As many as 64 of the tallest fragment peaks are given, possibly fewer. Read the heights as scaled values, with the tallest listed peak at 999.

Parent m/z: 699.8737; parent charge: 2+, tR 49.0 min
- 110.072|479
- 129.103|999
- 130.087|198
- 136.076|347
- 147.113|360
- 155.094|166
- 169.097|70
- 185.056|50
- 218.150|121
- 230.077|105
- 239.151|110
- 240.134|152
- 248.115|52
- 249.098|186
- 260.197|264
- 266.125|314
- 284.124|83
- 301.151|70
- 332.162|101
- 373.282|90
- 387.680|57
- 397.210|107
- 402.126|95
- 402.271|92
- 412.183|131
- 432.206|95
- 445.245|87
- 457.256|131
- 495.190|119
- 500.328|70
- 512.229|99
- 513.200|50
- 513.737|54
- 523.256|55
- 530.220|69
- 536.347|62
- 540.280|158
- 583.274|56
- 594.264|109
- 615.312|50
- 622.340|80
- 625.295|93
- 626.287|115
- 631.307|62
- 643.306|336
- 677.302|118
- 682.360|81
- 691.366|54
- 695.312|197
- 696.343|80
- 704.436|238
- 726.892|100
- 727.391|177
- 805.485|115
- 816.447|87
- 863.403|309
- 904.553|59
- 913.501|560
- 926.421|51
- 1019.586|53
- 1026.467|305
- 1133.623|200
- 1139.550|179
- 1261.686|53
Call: HQNDVTPAYIIK
Assignment confidence: almost certain
Modified residues: none; Elemental formula: C63H99N17O19; Monoisotopic mass: 1397.7303 Da; Share of listed intensity explained: 60%; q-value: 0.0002; Protein match: Thioredoxin family protein (PBR_1467, D8DTI3); Species: Segatella baroniae; Precursor neutral mass: 1397.733 Da; Order not shown by the fragments: P7-A8
Fragment ions:
- 147.113: y1
- 260.197: y2
- 373.282: y3
- 536.347: y4
- 704.436: y6
- 805.485: y7
- 904.553: y8
- 1019.586: y9
- 1133.623: y10
- 1261.686: y11
- 266.125: b2
- 594.264: b5
- 695.312: b6
- 863.403: b8
- 432.206: b8++
- 1026.467: b9
- 513.737: b9++
- 1139.550: b10
- 129.103: y1-H2O
- 130.087: y1-NH3
- 622.340: y11-H2O++
- 248.115: b2-H2O
- 249.098: b2-NH3
- 677.302: b6-H2O
- 387.680: b7-H2O++
- 691.366: parent-NH3++
- 169.097: internal-PA
- 332.162: internal-PAY
- 445.245: internal-PAYI
- 110.072: H immonium
- 136.076: Y immonium
Likely interfering peptide: DNGDKIPADQKPGIEDALAK [z=3] - y2 218.150, b2 230.077, b4 402.126, y4 402.271, b5 530.220, b6 643.306, y8 816.447, y9 913.501, b9 926.421

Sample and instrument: Organism of origin: Segatella baroniae B14. Experimental condition: strain: B14; material: cells; medium: M2-B. The peptides come from proteins digested with trypsin. Fragmentation: HCD; instrument: Q Exactive HF.